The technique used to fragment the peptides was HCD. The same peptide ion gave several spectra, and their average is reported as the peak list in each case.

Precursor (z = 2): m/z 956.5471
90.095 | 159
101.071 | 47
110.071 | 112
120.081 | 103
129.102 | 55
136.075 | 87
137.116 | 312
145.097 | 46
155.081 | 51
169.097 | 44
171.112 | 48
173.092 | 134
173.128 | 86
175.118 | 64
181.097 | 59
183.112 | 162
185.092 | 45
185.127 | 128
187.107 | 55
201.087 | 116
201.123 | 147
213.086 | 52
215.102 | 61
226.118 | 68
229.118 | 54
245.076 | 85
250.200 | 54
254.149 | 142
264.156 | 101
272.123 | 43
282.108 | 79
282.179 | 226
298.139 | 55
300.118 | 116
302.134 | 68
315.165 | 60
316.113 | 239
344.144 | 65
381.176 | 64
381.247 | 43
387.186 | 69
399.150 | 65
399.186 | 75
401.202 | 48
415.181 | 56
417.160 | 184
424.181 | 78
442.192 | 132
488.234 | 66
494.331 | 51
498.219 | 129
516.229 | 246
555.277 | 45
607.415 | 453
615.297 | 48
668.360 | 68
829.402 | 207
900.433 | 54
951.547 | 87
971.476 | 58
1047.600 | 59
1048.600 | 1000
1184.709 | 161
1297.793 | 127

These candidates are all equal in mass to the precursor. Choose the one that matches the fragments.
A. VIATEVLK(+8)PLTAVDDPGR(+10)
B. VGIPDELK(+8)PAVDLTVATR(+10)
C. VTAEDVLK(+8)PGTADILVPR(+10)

The peptide is VTAEDVLK(+8)PGTADILVPR(+10) (C). Looking at matched b and y ions, we get 1 for A, 1 for B and 13 for C.

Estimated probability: 0.99
Peaks accounted for:
int. TA-CO 145.097
int. PG 155.081
int. TA 173.092
a2 173.128
b2-H2O 183.112
y1 185.127
int. DV-CO 187.107
int. AE 201.087
b2 201.123
int. DV 215.102
int. DI 229.118
int. ED 245.076
int. LK(+8) 250.200
b3-H2O 254.149
y2 282.179
int. TAE 302.134
int. AED 316.113
int. EDV 344.144
y3 381.247
b4 401.202
int. AEDV 415.181
int. TAED 417.160
int. PGTAD 442.192
a5 488.234
y4 494.331
b5-H2O 498.219
b5 516.229
int. PGTADI 555.277
y5 607.415
b6 615.297
y9 951.547
y10 1048.600
y11 1184.709
y12 1297.793